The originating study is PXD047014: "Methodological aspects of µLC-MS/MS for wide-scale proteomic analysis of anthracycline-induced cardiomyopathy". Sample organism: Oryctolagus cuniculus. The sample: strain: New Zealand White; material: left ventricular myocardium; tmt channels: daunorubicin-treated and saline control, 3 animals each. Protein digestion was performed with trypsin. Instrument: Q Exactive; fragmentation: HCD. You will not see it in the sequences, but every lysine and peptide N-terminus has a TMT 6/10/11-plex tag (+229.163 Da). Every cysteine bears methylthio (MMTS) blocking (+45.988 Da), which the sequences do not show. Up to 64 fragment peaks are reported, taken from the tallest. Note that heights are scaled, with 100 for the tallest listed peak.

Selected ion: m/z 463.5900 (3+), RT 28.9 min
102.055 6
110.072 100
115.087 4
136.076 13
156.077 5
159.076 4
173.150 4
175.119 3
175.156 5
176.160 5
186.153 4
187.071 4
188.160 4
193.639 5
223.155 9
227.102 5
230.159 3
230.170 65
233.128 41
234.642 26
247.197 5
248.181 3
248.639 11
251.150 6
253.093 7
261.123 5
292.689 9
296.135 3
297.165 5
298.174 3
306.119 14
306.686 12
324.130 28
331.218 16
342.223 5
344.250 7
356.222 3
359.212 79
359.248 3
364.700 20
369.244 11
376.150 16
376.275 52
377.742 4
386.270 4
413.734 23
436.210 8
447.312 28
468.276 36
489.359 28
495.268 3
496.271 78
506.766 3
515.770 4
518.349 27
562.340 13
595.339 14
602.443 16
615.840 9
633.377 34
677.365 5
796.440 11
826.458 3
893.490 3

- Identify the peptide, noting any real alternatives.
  {"EHPYDAAK": "99%"}

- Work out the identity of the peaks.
  immonium E = 102.055 | immonium H = 110.072 | immonium Y = 136.076 | DA-CO internal = 159.076 | DA internal = 187.071 | intact tag = 230.170 | PY-CO internal = 233.128 | b2 2+ = 248.639 | PY internal = 261.123 | b3 2+ = 297.165 | a1 = 331.218 | b1 = 359.212 | y1-NH3 = 359.248 | PYD internal = 376.150 | y1 = 376.275 | b5 2+ = 436.210 | y2 = 447.312 | a2 = 468.276 | b2 = 496.271 | y3 = 518.349 | y4 = 633.377 | y5 = 796.440 | y6 = 893.490